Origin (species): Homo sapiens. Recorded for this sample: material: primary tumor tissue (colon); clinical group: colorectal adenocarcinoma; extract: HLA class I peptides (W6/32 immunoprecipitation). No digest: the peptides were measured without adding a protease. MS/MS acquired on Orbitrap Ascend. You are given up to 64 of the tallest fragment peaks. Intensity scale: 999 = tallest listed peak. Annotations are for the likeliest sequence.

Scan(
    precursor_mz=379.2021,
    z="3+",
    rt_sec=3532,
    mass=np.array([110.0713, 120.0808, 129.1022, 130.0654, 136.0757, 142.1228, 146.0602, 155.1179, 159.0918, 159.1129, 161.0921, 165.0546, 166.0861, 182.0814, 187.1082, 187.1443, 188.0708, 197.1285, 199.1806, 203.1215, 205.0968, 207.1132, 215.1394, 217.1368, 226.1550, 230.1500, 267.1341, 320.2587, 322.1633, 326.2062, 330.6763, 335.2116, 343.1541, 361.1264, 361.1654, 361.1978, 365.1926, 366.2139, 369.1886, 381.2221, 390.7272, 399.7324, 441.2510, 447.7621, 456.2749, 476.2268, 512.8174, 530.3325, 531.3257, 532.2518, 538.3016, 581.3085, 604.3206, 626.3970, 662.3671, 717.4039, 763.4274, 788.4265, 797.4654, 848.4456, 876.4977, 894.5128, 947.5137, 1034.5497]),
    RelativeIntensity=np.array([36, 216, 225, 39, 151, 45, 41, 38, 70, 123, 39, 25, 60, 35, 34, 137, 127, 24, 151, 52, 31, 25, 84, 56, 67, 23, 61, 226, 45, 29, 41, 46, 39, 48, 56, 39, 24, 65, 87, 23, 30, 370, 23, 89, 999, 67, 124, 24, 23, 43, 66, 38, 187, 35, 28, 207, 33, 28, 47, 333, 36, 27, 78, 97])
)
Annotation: 205.0968 y1, 361.1978 y2, 476.2268 y3, 604.3206 y4, 717.4039 y5, 848.4456 y6, 947.5137 y7, 1034.5497 y8, 161.0921 a2, 159.0918 immonium W
Candidate: TSVMLKDRW
Confidence: confident
Alternatives: none
Formula: C50H82N14O14S; Theoretical neutral mass: 1134.5856 Da; Precursor mass error: -1.0 ppm; Observed mass: 1134.584 Da; Residues the ladder does not order: none